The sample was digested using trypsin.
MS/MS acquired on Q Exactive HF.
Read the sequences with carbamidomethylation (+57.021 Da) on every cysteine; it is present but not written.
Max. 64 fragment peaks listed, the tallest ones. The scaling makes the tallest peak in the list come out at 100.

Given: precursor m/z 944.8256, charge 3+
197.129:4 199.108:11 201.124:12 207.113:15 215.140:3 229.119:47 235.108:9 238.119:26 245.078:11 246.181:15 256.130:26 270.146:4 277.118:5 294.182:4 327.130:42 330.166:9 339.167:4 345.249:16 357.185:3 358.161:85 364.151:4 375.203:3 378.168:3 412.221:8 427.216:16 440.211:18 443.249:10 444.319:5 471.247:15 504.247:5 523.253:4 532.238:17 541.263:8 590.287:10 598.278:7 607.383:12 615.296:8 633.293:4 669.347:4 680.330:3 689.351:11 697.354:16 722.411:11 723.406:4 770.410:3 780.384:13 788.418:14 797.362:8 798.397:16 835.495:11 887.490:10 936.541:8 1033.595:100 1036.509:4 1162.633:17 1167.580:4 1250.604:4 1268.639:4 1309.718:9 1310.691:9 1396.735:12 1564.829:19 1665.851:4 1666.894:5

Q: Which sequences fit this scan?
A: LDEIPNDITGVTPASFEPTLDYVVVK (99%)

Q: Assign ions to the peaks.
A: 246.181 -> y2, 345.249 -> y3, 444.319 -> y4, 607.383 -> y5, 722.411 -> y6, 835.495 -> y7, 936.541 -> y8, 1033.595 -> y9, 1162.633 -> y10, 1309.718 -> y11, 1396.735 -> y12, 1564.829 -> y14, 229.119 -> b2, 358.161 -> b3, 471.247 -> b4, 797.362 -> b7, 1167.580 -> b11, 1268.639 -> b12, 201.124 -> a2, 330.166 -> a3, 443.249 -> a4, 197.129 -> internal IT-H2O, 199.108 -> internal TP, 207.113 -> internal SF-CO, 215.140 -> internal IT, 235.108 -> internal SF, 238.119 -> internal PAS-H2O, 245.078 -> internal DE, 256.130 -> internal PAS, 270.146 -> internal TPA, 277.118 -> internal FE, 327.130 -> internal PND, 364.151 -> internal SFE, 378.168 -> internal DYV, 440.211 -> internal IPND, 532.238 -> internal PASFE, 541.263 -> internal PNDIT, 590.287 -> internal PTLDY, 689.351 -> internal PTLDYV

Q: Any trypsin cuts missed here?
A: Zero.

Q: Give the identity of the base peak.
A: The ion y9 gives the peak at m/z 1033.595; it corresponds to the last 9 residues (PTLDYVVVK), charge 1+.